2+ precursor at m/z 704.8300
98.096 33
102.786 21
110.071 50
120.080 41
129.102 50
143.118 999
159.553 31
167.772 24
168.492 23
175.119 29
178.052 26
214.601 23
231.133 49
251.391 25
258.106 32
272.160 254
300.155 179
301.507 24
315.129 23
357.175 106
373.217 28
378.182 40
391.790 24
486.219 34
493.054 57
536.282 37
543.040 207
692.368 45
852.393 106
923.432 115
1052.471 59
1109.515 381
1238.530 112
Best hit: [+57.0215]-LEGEAC[+57.0215]GVYTPR (confidence 75%); alternatively LE[+57.0215]GEAC[+57.0215]GVYTPR (confidence 5%); alternatively none of these (confidence 20%)
Positional isomers that this scan does not fully resolve.
Protein's organism: Homo sapiens
Observed mass: 1407.645 Da
Peak labels (top candidate): 175.119 -> y1, 373.217 -> y3, 536.282 -> y4, 692.368 -> y6, 852.393 -> y7, 923.432 -> y8, 1052.471 -> y9, 1109.515 -> y10, 1238.530 -> y11, 300.155 -> b2, 357.175 -> b3, 486.219 -> b4, 143.118 -> a1, 272.160 -> a2, 258.106 -> internal GEA

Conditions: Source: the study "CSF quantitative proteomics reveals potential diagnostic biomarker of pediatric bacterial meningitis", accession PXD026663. The sample derives from Homo sapiens. The sample: material: cerebrospinal fluid. Protease used: trypsin. Instrument: Q Exactive. Multiply charged fragments may be listed at their singly charged m/z, since the data were charge-deconvoluted.